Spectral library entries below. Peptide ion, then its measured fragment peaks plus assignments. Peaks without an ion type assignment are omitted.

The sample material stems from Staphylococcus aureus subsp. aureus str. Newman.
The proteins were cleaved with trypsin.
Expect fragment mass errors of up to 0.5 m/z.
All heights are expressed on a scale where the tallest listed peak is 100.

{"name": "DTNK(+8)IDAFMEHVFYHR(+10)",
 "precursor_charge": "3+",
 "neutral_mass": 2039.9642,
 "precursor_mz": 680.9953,
 "peak_mz": [216.98, 322.24, 434.67, 485.28, 486.37, 499.37, 562.32, 580.35, 632.36, 633.45, 642.86, 655.97, 705.50, 731.44, 732.44, 779.14, 788.05, 855.87, 868.40, 913.23, 929.26, 997.50, 1044.67, 1045.71, 1155.57, 1156.63, 1173.59, 1174.68],
 "I": [3, 3, 18, 11, 3, 4, 5, 19, 67, 16, 58, 35, 14, 100, 10, 12, 97, 24, 26, 32, 34, 10, 7, 4, 3, 3, 12, 4],
 "annotation": ["b2", "y2", "y6^2+", "y3", "y3 13C", "y7^2+", "b5-18", "b5", "y4", "y4 13C", "y15^3+", "b11^2+", "b12^2+", "y5", "y5 13C", "b13^2+ or y12-18^2+", "y12^2+", "y13^2+", "y6", "y14^2+", "b15^2+", "y7", "b9", "b9 13C", "b10-18", "b10-18 13C", "b10", "b10 13C"]}
Probability: 99%

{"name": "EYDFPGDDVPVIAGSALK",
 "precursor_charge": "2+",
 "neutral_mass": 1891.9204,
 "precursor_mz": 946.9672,
 "peak_mz": [390.19, 408.14, 475.32, 555.18, 659.45, 669.85, 743.56, 855.53, 921.48, 954.69, 1038.46, 1069.77, 1223.80, 1234.58, 1241.80, 1320.70, 1338.81],
 "I": [8, 5, 3, 5, 7, 32, 21, 53, 5, 6, 13, 10, 3, 4, 7, 6, 100],
 "annotation": ["b3-18", "b3", "y5", "b4", "y7", "y14^2+", "y15^2+", "y9", "b8-18", "y10", "b9", "y11", "y13-18", "b11", "y13", "y14-18", "y14"]}
Probability: 99%